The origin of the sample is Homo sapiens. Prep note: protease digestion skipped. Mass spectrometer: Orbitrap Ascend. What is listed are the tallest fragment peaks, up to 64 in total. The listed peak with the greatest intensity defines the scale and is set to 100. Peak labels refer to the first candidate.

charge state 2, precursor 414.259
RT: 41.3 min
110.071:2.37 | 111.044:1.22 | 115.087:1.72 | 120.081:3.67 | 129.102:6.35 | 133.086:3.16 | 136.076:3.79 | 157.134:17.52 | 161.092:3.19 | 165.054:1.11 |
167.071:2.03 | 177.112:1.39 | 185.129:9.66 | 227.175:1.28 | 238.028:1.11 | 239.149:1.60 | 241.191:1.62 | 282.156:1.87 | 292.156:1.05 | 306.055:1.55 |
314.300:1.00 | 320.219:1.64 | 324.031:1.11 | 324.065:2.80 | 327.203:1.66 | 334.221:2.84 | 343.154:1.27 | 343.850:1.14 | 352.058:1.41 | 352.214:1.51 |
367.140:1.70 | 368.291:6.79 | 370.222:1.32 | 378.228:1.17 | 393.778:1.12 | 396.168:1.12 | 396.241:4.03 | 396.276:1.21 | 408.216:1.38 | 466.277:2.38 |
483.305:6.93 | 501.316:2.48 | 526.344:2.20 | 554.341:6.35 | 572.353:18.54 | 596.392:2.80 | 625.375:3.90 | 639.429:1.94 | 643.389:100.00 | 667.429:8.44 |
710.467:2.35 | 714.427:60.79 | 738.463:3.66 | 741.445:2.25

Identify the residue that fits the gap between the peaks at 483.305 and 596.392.
gap=113.087; residue=leucine or isoleucine (L/I); residue mass=113.084

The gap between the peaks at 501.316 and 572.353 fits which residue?
Here the gap is 71.037, a match for alanine (A) with its residue mass of 71.037.

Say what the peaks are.
157.134 a2, 161.092 y2, 185.129 b2, 327.203 b4, 334.221 b7++, 370.222 internal AAAR, 466.277 b5-NH3, 483.305 b5, 501.316 y5, 572.353 y6, 596.392 b6, 639.429 a7, 643.389 y7, 667.429 b7, 710.467 a8, 714.427 y8, 738.463 b8

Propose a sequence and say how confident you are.
LAAARLAAA, 99%

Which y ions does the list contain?
y2, y5, y6, y7 and y8.